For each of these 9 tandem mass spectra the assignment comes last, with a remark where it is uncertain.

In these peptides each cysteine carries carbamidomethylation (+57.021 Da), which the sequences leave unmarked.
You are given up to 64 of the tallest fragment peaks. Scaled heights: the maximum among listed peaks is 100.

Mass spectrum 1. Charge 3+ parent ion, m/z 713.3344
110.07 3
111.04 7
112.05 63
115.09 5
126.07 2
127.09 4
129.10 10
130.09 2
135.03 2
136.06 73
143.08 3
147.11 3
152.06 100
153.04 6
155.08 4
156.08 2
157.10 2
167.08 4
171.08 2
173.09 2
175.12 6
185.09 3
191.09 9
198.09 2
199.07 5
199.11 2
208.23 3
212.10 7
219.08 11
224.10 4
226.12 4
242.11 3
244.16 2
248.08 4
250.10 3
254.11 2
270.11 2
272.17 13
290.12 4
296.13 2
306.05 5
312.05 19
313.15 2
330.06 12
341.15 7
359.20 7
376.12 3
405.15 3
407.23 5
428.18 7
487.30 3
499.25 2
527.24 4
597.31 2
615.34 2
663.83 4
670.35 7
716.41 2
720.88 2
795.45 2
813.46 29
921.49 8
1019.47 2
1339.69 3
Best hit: AAS(ph)ESTATPSENVPTQKPSR, probability 0.65; or AASES(ph)TATPSENVPTQKPSR, probability 0.15; or AASEST(ph)ATPSENVPTQKPSR, probability 0.05; or something else, probability 0.15
Positional isomers that this scan does not fully resolve.
Taxon: Neurospora crassa
Measured neutral mass: 2136.981 Da
Fragment ions (first sequence):
110.07 3 ?
111.04 7 ?
112.05 63 ?
115.09 5 a2
126.07 2 ?
127.09 4 ?
129.10 10 ?
130.09 2 ?
135.03 2 ?
136.06 73 ?
143.08 3 b2
147.11 3 ?
152.06 100 ?
153.04 6 ?
155.08 4 ?
156.08 2 ?
157.10 2 ?
167.08 4 ?
171.08 2 ?
173.09 2 ?
175.12 6 y1
185.09 3 ?
191.09 9 ?
198.09 2 ?
199.07 5 ?
199.11 2 ?
208.23 3 ?
212.10 7 b3-H3PO4
219.08 11 ?
224.10 4 ?
226.12 4 ?
242.11 3 ?
244.16 2 ?
248.08 4 ?
250.10 3 ?
254.11 2 ?
270.11 2 ?
272.17 13 ?
290.12 4 ?
296.13 2 ?
306.05 5 ?
312.05 19 ?
313.15 2 ?
330.06 12 ?
341.15 7 b4-H3PO4
359.20 7 y3
376.12 3 ?
405.15 3 ?
407.23 5 y7^2
428.18 7 b5-H3PO4
487.30 3 y4
499.25 2 ?
527.24 4 ?
597.31 2 ?
615.34 2 ?
663.83 4 ?
670.35 7 y12^2
716.41 2 y6
720.88 2 y13^2
795.45 2 y7-H2O
813.46 29 y7
921.49 8 ?
1019.47 2 ?
1339.69 3 y12

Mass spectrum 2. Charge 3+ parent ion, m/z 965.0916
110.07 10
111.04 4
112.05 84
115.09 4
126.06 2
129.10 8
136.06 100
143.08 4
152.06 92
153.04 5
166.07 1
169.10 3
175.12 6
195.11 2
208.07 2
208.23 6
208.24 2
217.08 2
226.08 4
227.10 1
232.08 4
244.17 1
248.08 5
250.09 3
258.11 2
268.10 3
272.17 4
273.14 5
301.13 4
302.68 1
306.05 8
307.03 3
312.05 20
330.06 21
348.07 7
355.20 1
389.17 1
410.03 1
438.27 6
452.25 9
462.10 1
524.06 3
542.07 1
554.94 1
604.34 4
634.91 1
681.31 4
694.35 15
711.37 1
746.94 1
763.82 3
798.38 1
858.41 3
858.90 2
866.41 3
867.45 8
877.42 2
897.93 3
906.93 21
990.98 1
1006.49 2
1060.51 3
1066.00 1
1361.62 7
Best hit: AADTNGTTT(ph)PAPPEKPEEESADKTAER, probability 0.35; or AADT(ph)NGTTTPAPPEKPEEESADKTAER, probability 0.30; or AADTNGT(ph)TTPAPPEKPEEESADKTAER, probability 0.15; or AADTNGTT(ph)TPAPPEKPEEESADKTAER, probability 0.15
Positional isomers that this scan does not fully resolve.
Taxon: Neurospora crassa
Measured neutral mass: 2892.253 Da
Fragment ions (first sequence):
110.07 10 ?
111.04 4 ?
112.05 84 ?
115.09 4 a2
126.06 2 ?
129.10 8 ?
136.06 100 ?
143.08 4 b2
152.06 92 ?
153.04 5 ?
166.07 1 ?
169.10 3 ?
175.12 6 y1
195.11 2 ?
208.07 2 ?
208.23 6 ?
208.24 2 ?
217.08 2 ?
226.08 4 ?
227.10 1 ?
232.08 4 ?
244.17 1 ?
248.08 5 ?
250.09 3 ?
258.11 2 b3
268.10 3 ?
272.17 4 ?
273.14 5 ?
301.13 4 ?
302.68 1 ?
306.05 8 ?
307.03 3 ?
312.05 20 ?
330.06 21 ?
348.07 7 ?
355.20 1 ?
389.17 1 ?
410.03 1 ?
438.27 6 ?
452.25 9 ?
462.10 1 ?
524.06 3 ?
542.07 1 ?
554.94 1 ?
604.34 4 y5
634.91 1 ?
681.31 4 y12^2
694.35 15 ?
711.37 1 ?
746.94 1 ?
763.82 3 ?
798.38 1 ?
858.41 3 y15^2
858.90 2 ?
866.41 3 ?
867.45 8 ?
877.42 2 y8
897.93 3 y16-H2O^2
906.93 21 y16^2
990.98 1 y18^2
1006.49 2 y9
1060.51 3 ?
1066.00 1 ?
1361.62 7 y12

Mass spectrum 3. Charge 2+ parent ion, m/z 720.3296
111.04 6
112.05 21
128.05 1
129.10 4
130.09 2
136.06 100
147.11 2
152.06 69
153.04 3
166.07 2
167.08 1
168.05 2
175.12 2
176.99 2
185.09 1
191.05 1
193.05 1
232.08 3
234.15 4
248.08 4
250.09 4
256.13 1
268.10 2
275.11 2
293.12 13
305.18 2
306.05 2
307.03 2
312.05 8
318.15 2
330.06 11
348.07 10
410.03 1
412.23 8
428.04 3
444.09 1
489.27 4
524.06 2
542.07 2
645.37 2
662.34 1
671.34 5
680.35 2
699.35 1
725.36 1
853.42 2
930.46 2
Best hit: RTAT(ph)PSEQPSASK, probability 0.85; or RT(ph)ATPSEQPSASK, probability 0.05
Positional isomers that this scan does not fully resolve.
Calculated mass: 1438.6453 Da
Cleavages seen: 5 of 12
Taxon: Neurospora crassa
Measured neutral mass: 1438.645 Da
Fragment ions (first sequence):
111.04 6 ?
112.05 21 ?
128.05 1 ?
129.10 4 y1-H2O
130.09 2 y1-NH3
136.06 100 ?
147.11 2 y1
152.06 69 ?
153.04 3 ?
166.07 2 ?
167.08 1 ?
168.05 2 ?
175.12 2 ?
176.99 2 ?
185.09 1 ?
191.05 1 ?
193.05 1 ?
232.08 3 ?
234.15 4 y2
248.08 4 ?
250.09 4 ?
256.13 1 ?
268.10 2 ?
275.11 2 ?
293.12 13 ?
305.18 2 y3
306.05 2 ?
307.03 2 ?
312.05 8 ?
318.15 2 ?
330.06 11 ?
348.07 10 ?
410.03 1 ?
412.23 8 b4-H3PO4
428.04 3 ?
444.09 1 ?
489.27 4 y5
524.06 2 ?
542.07 2 ?
645.37 2 ?
662.34 1 ?
671.34 5 precursor-H3PO4^2
680.35 2 ?
699.35 1 ?
725.36 1 b7-H3PO4
853.42 2 b8-H3PO4
930.46 2 y9

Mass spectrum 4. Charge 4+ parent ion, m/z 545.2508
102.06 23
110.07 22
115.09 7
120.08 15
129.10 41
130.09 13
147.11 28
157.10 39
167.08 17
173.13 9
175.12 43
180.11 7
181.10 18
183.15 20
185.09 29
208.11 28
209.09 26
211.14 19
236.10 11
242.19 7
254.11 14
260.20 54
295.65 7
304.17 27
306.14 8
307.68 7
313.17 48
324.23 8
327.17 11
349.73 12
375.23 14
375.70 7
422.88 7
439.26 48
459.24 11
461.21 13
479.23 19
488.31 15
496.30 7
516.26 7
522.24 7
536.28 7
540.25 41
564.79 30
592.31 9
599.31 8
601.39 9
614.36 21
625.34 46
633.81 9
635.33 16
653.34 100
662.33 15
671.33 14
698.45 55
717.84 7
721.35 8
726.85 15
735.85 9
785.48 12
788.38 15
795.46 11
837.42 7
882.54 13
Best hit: QPPSSIEGSS(ph)PSRPTMFHR, probability 0.80; or QPPSSIEGS(ph)SPSRPTMFHR, probability 0.10
Positional isomers that this scan does not fully resolve.
Taxon: Neurospora crassa
Measured neutral mass: 2176.974 Da
Fragment ions (first sequence):
102.06 23 imm. E
110.07 22 imm. H
115.09 7 ?
120.08 15 imm. F
129.10 41 ?
130.09 13 ?
147.11 28 ?
157.10 39 ?
167.08 17 ?
173.13 9 ?
175.12 43 y1
180.11 7 ?
181.10 18 ?
183.15 20 ?
185.09 29 ?
208.11 28 b2-H2O
209.09 26 b2-NH3
211.14 19 ?
236.10 11 ?
242.19 7 ?
254.11 14 ?
260.20 54 ?
295.65 7 ?
304.17 27 ?
306.14 8 b3-NH3
307.68 7 ?
313.17 48 ?
324.23 8 ?
327.17 11 ?
349.73 12 ?
375.23 14 ?
375.70 7 ?
422.88 7 ?
439.26 48 ?
459.24 11 y3
461.21 13 ?
479.23 19 b5-H2O
488.31 15 ?
496.30 7 ?
516.26 7 y8^2
522.24 7 ?
536.28 7 ?
540.25 41 ?
564.79 30 y9^2
592.31 9 b6-H2O
599.31 8 y10-H3PO4^2
601.39 9 ?
614.36 21 ?
625.34 46 ?
633.81 9 ?
635.33 16 ?
653.34 100 ?
662.33 15 ?
671.33 14 y12-H3PO4^2
698.45 55 ?
717.84 7 ?
721.35 8 b7-H2O
726.85 15 ?
735.85 9 y13-H3PO4^2
785.48 12 ?
788.38 15 y6
795.46 11 ?
837.42 7 ?
882.54 13 ?

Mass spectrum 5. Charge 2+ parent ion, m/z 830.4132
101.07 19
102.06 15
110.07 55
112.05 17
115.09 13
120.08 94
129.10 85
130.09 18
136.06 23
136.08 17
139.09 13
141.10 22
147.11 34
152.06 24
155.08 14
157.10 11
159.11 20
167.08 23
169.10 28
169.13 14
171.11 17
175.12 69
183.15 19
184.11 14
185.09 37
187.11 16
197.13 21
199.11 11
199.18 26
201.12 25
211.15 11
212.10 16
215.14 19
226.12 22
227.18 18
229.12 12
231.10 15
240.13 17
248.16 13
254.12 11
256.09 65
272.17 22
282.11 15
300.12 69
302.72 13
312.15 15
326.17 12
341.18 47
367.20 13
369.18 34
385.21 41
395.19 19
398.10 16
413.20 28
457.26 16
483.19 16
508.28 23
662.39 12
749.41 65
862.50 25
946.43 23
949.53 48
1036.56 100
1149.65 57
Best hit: TT(ph)DILSSISTTLTAR, probability 0.60; or T(ph)TDILSSISTTLTAR, probability 0.35
Positional isomers that this scan does not fully resolve.
Taxon: Neurospora crassa
Measured neutral mass: 1658.812 Da
Fragment ions (first sequence):
101.07 19 ?
102.06 15 ?
110.07 55 ?
112.05 17 ?
115.09 13 ?
120.08 94 ?
129.10 85 ?
130.09 18 ?
136.06 23 ?
136.08 17 ?
139.09 13 ?
141.10 22 ?
147.11 34 ?
152.06 24 ?
155.08 14 ?
157.10 11 ?
159.11 20 ?
167.08 23 ?
169.10 28 ?
169.13 14 ?
171.11 17 ?
175.12 69 y1
183.15 19 ?
184.11 14 ?
185.09 37 b2-H3PO4
187.11 16 ?
197.13 21 ?
199.11 11 ?
199.18 26 ?
201.12 25 ?
211.15 11 ?
212.10 16 ?
215.14 19 ?
226.12 22 ?
227.18 18 ?
229.12 12 ?
231.10 15 ?
240.13 17 ?
248.16 13 ?
254.12 11 ?
256.09 65 ?
272.17 22 ?
282.11 15 ?
300.12 69 b3-H3PO4
302.72 13 ?
312.15 15 ?
326.17 12 ?
341.18 47 ?
367.20 13 ?
369.18 34 ?
385.21 41 ?
395.19 19 ?
398.10 16 b3
413.20 28 b4-H3PO4
457.26 16 ?
483.19 16 ?
508.28 23 ?
662.39 12 y6
749.41 65 y7
862.50 25 y8
946.43 23 ?
949.53 48 y9
1036.56 100 y10
1149.65 57 y11

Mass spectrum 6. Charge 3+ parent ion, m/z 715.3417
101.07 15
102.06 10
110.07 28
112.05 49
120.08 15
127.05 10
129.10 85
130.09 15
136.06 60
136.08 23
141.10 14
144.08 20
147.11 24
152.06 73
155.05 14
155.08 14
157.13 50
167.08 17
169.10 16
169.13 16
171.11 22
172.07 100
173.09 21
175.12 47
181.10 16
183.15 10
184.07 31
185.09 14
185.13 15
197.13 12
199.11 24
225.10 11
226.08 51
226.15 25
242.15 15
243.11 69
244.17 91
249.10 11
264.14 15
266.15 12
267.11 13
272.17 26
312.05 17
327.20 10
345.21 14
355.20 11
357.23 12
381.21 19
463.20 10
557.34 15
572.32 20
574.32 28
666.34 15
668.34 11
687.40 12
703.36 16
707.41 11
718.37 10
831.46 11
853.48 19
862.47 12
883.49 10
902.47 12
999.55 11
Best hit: NGAPTISPT(ph)KSAT(ph)ALGATTPK, probability 0.35; or NGAPTIS(ph)PTKSAT(ph)ALGATTPK, probability 0.20; or NGAPTISPT(ph)KS(ph)ATALGATTPK, probability 0.15; or NGAPTIS(ph)PTKS(ph)ATALGATTPK, probability 0.10; or something else, probability 0.20
Positional isomers that this scan does not fully resolve.
Measured neutral mass: 2143.003 Da
Fragment ions (first sequence):
101.07 15 ?
102.06 10 ?
110.07 28 ?
112.05 49 ?
120.08 15 ?
127.05 10 ?
129.10 85 y1-H2O
130.09 15 y1-NH3
136.06 60 ?
136.08 23 ?
141.10 14 ?
144.08 20 a2
147.11 24 y1
152.06 73 ?
155.05 14 b2-NH3
155.08 14 ?
157.13 50 ?
167.08 17 ?
169.10 16 ?
169.13 16 ?
171.11 22 ?
172.07 100 b2
173.09 21 ?
175.12 47 ?
181.10 16 ?
183.15 10 ?
184.07 31 ?
185.09 14 ?
185.13 15 ?
197.13 12 ?
199.11 24 ?
225.10 11 b3-H2O
226.08 51 b3-NH3
226.15 25 y2-H2O
242.15 15 int ALG
243.11 69 b3
244.17 91 y2
249.10 11 ?
264.14 15 ?
266.15 12 ?
267.11 13 ?
272.17 26 ?
312.05 17 ?
327.20 10 y3-H2O
345.21 14 y3
355.20 11 ?
357.23 12 ?
381.21 19 ?
463.20 10 ?
557.34 15 ?
572.32 20 ?
574.32 28 y6
666.34 15 ?
668.34 11 ?
687.40 12 y7
703.36 16 y14-H3PO4^2
707.41 11 ?
718.37 10 ?
831.46 11 ?
853.48 19 ?
862.47 12 ?
883.49 10 ?
902.47 12 y18-H3PO4^2
999.55 11 y11-H3PO4

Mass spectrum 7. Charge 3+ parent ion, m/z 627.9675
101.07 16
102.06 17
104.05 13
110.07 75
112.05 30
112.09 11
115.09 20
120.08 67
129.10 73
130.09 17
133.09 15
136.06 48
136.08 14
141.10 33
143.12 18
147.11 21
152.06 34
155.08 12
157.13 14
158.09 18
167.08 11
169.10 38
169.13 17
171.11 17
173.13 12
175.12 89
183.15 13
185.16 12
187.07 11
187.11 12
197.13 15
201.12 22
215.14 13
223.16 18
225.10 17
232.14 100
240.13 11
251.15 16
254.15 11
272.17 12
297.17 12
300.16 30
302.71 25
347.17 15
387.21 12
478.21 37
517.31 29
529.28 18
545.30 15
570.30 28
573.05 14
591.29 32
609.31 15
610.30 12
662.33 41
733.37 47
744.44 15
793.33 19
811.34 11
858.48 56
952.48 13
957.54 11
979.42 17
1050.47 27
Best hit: APPPPS(ph)PSPAAVAALMDGR, probability 0.85; or APPPPSPS(ph)PAAVAALMDGR, probability 0.15
Positional isomers that this scan does not fully resolve.
Calculated mass: 1880.8856 Da
Cleavages seen: 11 of 18
Taxon: Neurospora crassa
Measured neutral mass: 1880.881 Da
Fragment ions (first sequence):
101.07 16 ?
102.06 17 ?
104.05 13 imm. M
110.07 75 ?
112.05 30 ?
112.09 11 imm. R-NH3
115.09 20 ?
120.08 67 ?
129.10 73 ?
130.09 17 ?
133.09 15 ?
136.06 48 ?
136.08 14 ?
141.10 33 a2
143.12 18 ?
147.11 21 ?
152.06 34 ?
155.08 12 ?
157.13 14 ?
158.09 18 y1-NH3
167.08 11 ?
169.10 38 b2
169.13 17 ?
171.11 17 ?
173.13 12 ?
175.12 89 y1
183.15 13 ?
185.16 12 ?
187.07 11 ?
187.11 12 ?
197.13 15 ?
201.12 22 ?
215.14 13 ?
223.16 18 ?
225.10 17 ?
232.14 100 y2
240.13 11 int PAA
251.15 16 ?
254.15 11 ?
272.17 12 ?
297.17 12 ?
300.16 30 ?
302.71 25 ?
347.17 15 y3
387.21 12 int AALM
478.21 37 y4
517.31 29 ?
529.28 18 b6-H3PO4
545.30 15 ?
570.30 28 ?
573.05 14 ?
591.29 32 y5
609.31 15 ?
610.30 12 ?
662.33 41 y6
733.37 47 y7
744.44 15 ?
793.33 19 b8-H2O
811.34 11 b8
858.48 56 ?
952.48 13 b11-H3PO4
957.54 11 ?
979.42 17 b10
1050.47 27 b11

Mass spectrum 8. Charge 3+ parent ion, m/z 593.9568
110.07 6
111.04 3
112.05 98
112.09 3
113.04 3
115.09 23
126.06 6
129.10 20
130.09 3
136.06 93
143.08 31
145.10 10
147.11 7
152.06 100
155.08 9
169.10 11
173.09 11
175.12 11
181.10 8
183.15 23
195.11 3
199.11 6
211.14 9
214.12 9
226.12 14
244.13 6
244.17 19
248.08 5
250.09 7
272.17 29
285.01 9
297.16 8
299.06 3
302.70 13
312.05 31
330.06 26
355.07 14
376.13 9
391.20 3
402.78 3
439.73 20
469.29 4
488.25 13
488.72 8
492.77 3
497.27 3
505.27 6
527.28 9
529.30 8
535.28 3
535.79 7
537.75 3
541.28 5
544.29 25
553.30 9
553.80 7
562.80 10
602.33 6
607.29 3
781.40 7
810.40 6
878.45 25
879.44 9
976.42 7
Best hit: AAATAATAS(ph)PTEKPSTPK, probability 0.90
Calculated mass: 1778.8452 Da
Cleavages seen: 6 of 17
Taxon: Neurospora crassa
Measured neutral mass: 1778.849 Da
Fragment ions:
110.07 6 ?
111.04 3 ?
112.05 98 ?
112.09 3 ?
113.04 3 ?
115.09 23 a2
126.06 6 ?
129.10 20 y1-H2O
130.09 3 y1-NH3
136.06 93 ?
143.08 31 b2
145.10 10 ?
147.11 7 y1
152.06 100 ?
155.08 9 ?
169.10 11 ?
173.09 11 ?
175.12 11 ?
181.10 8 ?
183.15 23 ?
195.11 3 ?
199.11 6 ?
211.14 9 ?
214.12 9 b3
226.12 14 ?
244.13 6 ?
244.17 19 y2
248.08 5 ?
250.09 7 ?
272.17 29 ?
285.01 9 ?
297.16 8 b4-H2O
299.06 3 ?
302.70 13 ?
312.05 31 ?
330.06 26 ?
355.07 14 ?
376.13 9 ?
391.20 3 ?
402.78 3 ?
439.73 20 ?
469.29 4 ?
488.25 13 ?
488.72 8 ?
492.77 3 y9^2
497.27 3 ?
505.27 6 ?
527.28 9 y10-H3PO4^2
529.30 8 y5
535.28 3 ?
535.79 7 ?
537.75 3 ?
541.28 5 ?
544.29 25 ?
553.30 9 ?
553.80 7 ?
562.80 10 y11-H3PO4^2
602.33 6 ?
607.29 3 ?
781.40 7 ?
810.40 6 ?
878.45 25 ?
879.44 9 ?
976.42 7 b11-H2O

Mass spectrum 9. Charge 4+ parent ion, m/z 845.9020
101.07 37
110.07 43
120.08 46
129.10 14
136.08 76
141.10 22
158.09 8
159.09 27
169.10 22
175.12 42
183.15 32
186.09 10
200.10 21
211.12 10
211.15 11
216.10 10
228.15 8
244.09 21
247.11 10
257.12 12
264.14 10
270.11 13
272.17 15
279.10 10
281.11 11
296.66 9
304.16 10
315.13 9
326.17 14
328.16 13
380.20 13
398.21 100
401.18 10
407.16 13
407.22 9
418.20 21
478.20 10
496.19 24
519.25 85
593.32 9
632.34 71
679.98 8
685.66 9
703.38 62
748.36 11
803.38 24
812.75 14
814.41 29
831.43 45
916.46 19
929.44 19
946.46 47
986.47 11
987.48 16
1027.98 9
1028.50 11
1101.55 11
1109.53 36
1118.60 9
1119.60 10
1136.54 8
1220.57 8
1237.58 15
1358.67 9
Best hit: ARTS(ph)PPLLANWAHFTNNTAQYDQAITNER, probability 0.85; or ART(ph)SPPLLANWAHFTNNTAQYDQAITNER, probability 0.15
Positional isomers that this scan does not fully resolve.
Calculated mass: 3379.5735 Da
Cleavages seen: 19 of 28
Taxon: Neurospora crassa
Measured neutral mass: 3379.579 Da
Fragment ions (first sequence):
101.07 37 imm. Q
110.07 43 imm. H
120.08 46 imm. F
129.10 14 ?
136.08 76 imm. Y
141.10 22 ?
158.09 8 y1-NH3
159.09 27 imm. W
169.10 22 ?
175.12 42 y1
183.15 32 int PL-CO
186.09 10 int AN
200.10 21 int AQ
211.12 10 b2-NH3
211.15 11 int PL
216.10 10 int TN
228.15 8 b2
244.09 21 int DQ
247.11 10 ?
257.12 12 ?
264.14 10 ?
270.11 13 ?
272.17 15 ?
279.10 10 int YD
281.11 11 ?
296.66 9 b6-H3PO4^2
304.16 10 y2
315.13 9 int DQA
326.17 14 ?
328.16 13 ?
380.20 13 ?
398.21 100 b4-H3PO4
401.18 10 y3-NH3
407.16 13 int QYD
407.22 9 y7-H2O^2
418.20 21 y3
478.20 10 int AQYD
496.19 24 b4
519.25 85 y4
593.32 9 ?
632.34 71 y5
679.98 8 ?
685.66 9 ?
703.38 62 y6
748.36 11 b13^2
803.38 24 b7
812.75 14 ?
814.41 29 y7-NH3
831.43 45 y7
916.46 19 b8
929.44 19 b16^2
946.46 47 y8
986.47 11 b17^2
987.48 16 ?
1027.98 9 b18-H2O^2
1028.50 11 ?
1101.55 11 b10
1109.53 36 y9
1118.60 9 ?
1119.60 10 ?
1136.54 8 b20^2
1220.57 8 y10-NH3
1237.58 15 y10
1358.67 9 b12

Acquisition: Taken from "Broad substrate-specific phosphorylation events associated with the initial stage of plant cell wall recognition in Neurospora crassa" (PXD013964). Material from Neurospora crassa was analysed. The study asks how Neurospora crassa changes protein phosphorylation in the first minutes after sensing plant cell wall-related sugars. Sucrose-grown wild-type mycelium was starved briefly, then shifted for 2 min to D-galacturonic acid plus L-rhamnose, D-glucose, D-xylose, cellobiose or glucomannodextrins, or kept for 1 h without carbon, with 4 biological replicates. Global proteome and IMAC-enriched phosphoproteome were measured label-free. The digesting enzyme was trypsin. Acquisition instrument: Q Exactive.